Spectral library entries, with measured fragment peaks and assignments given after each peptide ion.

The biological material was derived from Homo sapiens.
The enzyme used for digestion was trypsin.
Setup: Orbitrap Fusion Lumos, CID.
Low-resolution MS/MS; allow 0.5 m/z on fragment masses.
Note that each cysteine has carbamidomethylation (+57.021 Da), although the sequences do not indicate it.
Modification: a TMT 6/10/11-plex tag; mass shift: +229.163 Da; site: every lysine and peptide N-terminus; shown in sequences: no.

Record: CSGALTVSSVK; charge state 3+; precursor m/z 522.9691
325.2; 21 <y4²⁺>
375.2; 27
376.3; 653 <y1>
377.3; 31 <y1 M+1>
401.2; 41 <b6-H2O²⁺>
410.2; 43 <b6²⁺>
450.8; 457 <b7-H2O²⁺>
459.8; 197 <b7²⁺>
465.5; 18
475.4; 270 <y2>
476.4; 18 <y2 M+1>
487.4; 14
493.2; 13
494.3; 94 <b8-H2O²⁺>
497.7; 16
502.7; 24
503.4; 223 <b8²⁺>
505.1; 74
506.7; 326
511.0; 536
511.9; 22
514.0; 49
517.0; 63 <p-H2O³⁺>
528.9; 64
537.9; 306 <b9-H2O²⁺>
546.8; 63 <b9²⁺>
562.4; 125 <y3>
578.4; 19
582.2; 14
587.4; 999 <b4-H2O or b10-H2O²⁺>
596.4; 334 <b10²⁺>
613.4; 27
649.5; 220 <y4>
718.4; 34 <b5>
748.5; 16 <y5>
783.7; 14
801.4; 27 <b6-H2O>
819.4; 30 <b6>
918.5; 20 <b7>
1074.7; 14
Probability correct: 0.99

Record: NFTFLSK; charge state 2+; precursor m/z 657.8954
230.2; 190
344.3; 325 <b1>
376.3; 307 <y1>
392.9; 94
463.3; 696 <y2 or a2>
472.8; 156
491.3; 387 <b2>
507.9; 129
576.6; 615 <y3>
577.2; 202
592.4; 317 <b3>
607.9; 261
621.4; 88
636.0; 282
636.8; 447
640.0; 145
643.0; 533
646.2; 138
649.2; 999 <p-H2O²⁺>
721.4; 87 <b4-H2O>
723.5; 463 <y4>
731.6; 111
739.5; 301 <b4>
824.6; 656 <y5>
852.5; 400 <b5>
864.8; 159
893.2; 175
939.6; 224 <b6>
940.6; 159 <b6 M+1>
957.6; 87
970.7; 139
971.7; 400 <y6>
1028.8; 134
1085.8; 334
1139.7; 86
1156.7; 454
1157.7; 578
1158.8; 254
1159.7; 340
1160.7; 388
Probability correct: 0.99